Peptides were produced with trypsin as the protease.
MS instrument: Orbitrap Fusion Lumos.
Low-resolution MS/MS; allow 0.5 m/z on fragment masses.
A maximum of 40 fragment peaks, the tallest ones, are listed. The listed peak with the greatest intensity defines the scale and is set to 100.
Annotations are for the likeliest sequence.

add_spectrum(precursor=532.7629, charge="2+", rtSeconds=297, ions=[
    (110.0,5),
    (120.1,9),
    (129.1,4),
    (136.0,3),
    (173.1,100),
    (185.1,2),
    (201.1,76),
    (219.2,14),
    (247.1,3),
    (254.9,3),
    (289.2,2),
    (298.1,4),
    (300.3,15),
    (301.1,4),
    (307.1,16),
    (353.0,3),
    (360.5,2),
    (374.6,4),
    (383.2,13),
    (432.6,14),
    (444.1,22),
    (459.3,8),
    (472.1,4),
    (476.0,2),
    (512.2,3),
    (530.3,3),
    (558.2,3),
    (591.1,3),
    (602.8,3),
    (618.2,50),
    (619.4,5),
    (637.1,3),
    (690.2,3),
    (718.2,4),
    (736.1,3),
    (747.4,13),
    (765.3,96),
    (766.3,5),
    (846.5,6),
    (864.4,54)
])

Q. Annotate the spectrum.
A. 307.1 is y2, 444.1 is y3, 618.2 is y5, 765.3 is y6, 383.2 is y6^2, 864.4 is y7, 432.6 is y7^2, 201.1 is b2, 300.3 is b3, 129.1 is y1-H2O, 747.4 is y6-H2O, 173.1 is a2, 110.0 is imm(H), 120.1 is imm(F), 619.4 is y5 iso1, 766.3 is y6 iso1

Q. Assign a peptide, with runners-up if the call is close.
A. SLVFSSHC(+57.02)K
How sure: 99%

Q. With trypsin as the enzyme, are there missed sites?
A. No site was missed.

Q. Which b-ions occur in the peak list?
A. b2 and b3.